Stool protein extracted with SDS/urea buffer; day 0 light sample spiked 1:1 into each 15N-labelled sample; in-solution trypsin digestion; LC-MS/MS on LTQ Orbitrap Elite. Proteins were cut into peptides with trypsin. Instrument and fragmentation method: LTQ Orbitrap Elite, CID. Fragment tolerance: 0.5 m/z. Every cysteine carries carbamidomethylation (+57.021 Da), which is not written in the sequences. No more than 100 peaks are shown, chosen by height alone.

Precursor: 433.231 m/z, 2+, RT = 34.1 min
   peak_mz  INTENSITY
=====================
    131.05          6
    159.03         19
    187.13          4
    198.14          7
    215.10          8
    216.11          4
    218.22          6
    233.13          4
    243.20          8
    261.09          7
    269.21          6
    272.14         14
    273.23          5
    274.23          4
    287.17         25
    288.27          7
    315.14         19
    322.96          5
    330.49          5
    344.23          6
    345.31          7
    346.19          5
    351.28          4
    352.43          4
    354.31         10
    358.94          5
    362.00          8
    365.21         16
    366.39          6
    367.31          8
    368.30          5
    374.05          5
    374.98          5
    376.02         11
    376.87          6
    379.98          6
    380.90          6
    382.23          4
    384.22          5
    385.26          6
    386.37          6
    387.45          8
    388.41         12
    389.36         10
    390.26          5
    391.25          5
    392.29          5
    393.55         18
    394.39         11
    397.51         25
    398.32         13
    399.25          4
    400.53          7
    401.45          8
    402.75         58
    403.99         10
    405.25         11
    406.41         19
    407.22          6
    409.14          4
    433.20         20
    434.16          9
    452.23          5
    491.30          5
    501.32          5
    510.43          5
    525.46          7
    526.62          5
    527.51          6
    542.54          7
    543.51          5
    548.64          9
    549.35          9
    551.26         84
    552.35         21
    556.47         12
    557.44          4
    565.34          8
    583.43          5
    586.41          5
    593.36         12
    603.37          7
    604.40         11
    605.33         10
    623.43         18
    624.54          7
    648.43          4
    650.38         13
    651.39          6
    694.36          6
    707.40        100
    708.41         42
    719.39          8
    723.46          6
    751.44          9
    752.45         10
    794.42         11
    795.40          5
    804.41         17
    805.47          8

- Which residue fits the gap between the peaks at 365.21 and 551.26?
  Observed difference: 186.05. Matching residue: tryptophan (W). Residue mass: 186.08.

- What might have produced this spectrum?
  {"ASGVWFAK": "99%"}

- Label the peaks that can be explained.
  - 131.05: a2
- 198.14: b3-H2O
- 218.22: y2
- 287.17: a4
- 315.14: b4
- 354.31: y6^2+
- 365.21: y3
- 366.39: y3 M+1
- 501.32: b5
- 551.26: y4
- 552.35: y4 M+1
- 650.38: y5
- 651.39: y5 M+1
- 707.40: y6
- 708.41: y6 M+1
- 719.39: b7
- 794.42: y7
- 795.40: y7 M+1

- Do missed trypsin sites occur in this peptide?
  Zero.

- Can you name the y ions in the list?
  y2, y3, y4, y5, y6 and y7.

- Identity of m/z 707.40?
  m/z 707.40 corresponds to y6, i.e. the last 6 residues (GVWFAK), charge 1+.

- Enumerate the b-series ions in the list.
  b4, b5 and b7.